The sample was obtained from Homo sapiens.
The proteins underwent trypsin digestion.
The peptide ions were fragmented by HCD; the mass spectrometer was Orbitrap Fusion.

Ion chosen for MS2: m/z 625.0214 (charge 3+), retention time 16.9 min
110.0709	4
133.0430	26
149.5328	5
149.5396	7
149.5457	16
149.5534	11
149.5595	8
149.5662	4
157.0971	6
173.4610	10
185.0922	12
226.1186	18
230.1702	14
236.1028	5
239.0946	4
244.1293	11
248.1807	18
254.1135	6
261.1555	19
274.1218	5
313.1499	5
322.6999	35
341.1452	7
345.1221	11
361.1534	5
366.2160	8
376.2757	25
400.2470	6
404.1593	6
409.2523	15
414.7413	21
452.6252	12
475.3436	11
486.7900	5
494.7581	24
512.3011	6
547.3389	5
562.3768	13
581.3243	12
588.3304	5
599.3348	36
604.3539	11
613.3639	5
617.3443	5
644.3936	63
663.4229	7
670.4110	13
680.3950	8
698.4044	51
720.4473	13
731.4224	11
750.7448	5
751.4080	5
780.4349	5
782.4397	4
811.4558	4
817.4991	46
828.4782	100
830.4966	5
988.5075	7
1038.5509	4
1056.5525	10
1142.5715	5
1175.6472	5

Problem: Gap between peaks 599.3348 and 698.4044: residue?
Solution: The peaks are 99.0696 apart, matching valine (V) with residue mass 99.0684.

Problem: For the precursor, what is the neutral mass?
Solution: 1872.042 Da, the result of (m/z minus 1.00728) times 3.

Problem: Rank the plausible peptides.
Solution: [+229.1629]-GGPASVPSSSPGTSVK[+229.1629]
ID confidence: 0.99
Not ruled out: none in contention

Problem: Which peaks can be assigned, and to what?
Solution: int. GPA (226.1186); tag ion (230.1702); int. GPAS (313.1499); y1 (376.2757); y6-18^2 (400.2470); y6^2 (409.2523); y2 (475.3436); b4 (512.3011); y3 (562.3768); b5-18 (581.3243); y10^2 (588.3304); b5 (599.3348); y4 (663.4229); a6 (670.4110); b6-18 (680.3950); b6 (698.4044); y5 (720.4473); y6 (817.4991); b10-18 (1038.5509); b10 (1056.5525); y10 (1175.6472)

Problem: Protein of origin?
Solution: Cytoplasmic dynein 1 light intermediate chain 2 (DYNC1LI2, O43237), residues 398 to 413.

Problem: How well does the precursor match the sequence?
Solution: Compared with the calculated m/z (625.0192), the error amounts to +3.5 ppm.

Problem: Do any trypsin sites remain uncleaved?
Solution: Zero.

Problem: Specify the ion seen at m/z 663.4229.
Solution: The ion y4 gives the peak at m/z 663.4229; it corresponds to the last 4 residues (TSVK), charge 1+.